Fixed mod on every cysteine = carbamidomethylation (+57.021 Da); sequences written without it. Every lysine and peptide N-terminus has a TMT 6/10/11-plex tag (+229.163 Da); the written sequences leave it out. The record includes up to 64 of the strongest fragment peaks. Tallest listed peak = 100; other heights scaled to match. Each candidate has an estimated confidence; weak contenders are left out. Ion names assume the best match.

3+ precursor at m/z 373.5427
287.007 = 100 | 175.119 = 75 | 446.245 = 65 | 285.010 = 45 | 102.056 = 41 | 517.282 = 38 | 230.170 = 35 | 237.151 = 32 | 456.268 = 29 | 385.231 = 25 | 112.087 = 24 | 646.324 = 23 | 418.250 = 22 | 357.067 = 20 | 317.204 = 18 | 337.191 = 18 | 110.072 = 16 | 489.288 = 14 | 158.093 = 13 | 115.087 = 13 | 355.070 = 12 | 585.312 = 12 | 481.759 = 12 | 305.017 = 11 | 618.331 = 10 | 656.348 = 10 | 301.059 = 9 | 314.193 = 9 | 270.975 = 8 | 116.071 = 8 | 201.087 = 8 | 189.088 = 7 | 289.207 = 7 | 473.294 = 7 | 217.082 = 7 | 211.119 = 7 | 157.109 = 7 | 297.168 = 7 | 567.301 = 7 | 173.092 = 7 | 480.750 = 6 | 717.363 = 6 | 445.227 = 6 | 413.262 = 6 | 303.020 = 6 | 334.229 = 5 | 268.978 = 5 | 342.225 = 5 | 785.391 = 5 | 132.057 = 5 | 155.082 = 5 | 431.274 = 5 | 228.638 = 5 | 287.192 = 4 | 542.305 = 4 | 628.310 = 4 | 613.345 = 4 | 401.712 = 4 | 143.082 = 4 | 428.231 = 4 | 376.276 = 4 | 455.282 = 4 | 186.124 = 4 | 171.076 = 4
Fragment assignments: 175.119 (y1 +R), 473.294 (y4 +AAR), 237.151 (y4²⁺), 337.191 (y6²⁺ +AE), 401.712 (y7²⁺ +E), 317.204 (b1 +S), 446.245 (b2 +E), 517.282 (b3 +A), 646.324 (b4 +E), 717.363 (b5 +A), 157.109 (y1-H2O), 158.093 (y1-NH3), 314.193 (y2-NH3), 385.231 (y3-NH3), 455.282 (y4-H2O), 456.268 (y4-NH3), 228.638 (y4-NH3²⁺), 585.312 (y5-NH3), 656.348 (y6-NH3), 785.391 (y7-NH3), 428.231 (b2-H2O), 628.310 (b4-H2O), 289.207 (a1), 418.250 (a2), 489.288 (a3), 618.331 (a4), 115.087 (int AA-CO), 143.082 (int AA), 173.092 (int EA-CO), 201.087 (int EA), 102.056 (E immonium), 112.087 (R-NH3 immonium), 230.170 (cleaved tag)
Leading candidate: SEAEAARR
Chance of being right: 0.99
Modifications: only the fixed ones | Elemental formula: C42[13C]4H80N15[15N]O16 | Theoretical neutral mass: 1117.6043 Da | Source protein: Plectin (Plec, Q9QXS1) | Order not shown by the fragments: A6-R7

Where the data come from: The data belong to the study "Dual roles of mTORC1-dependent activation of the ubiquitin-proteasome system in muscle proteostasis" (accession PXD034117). The sample analysed here came from Mus musculus. The sample: material: skeletal muscle. Proteolysis was carried out with trypsin. The mass spectrometer used for acquisition was Q Exactive HF.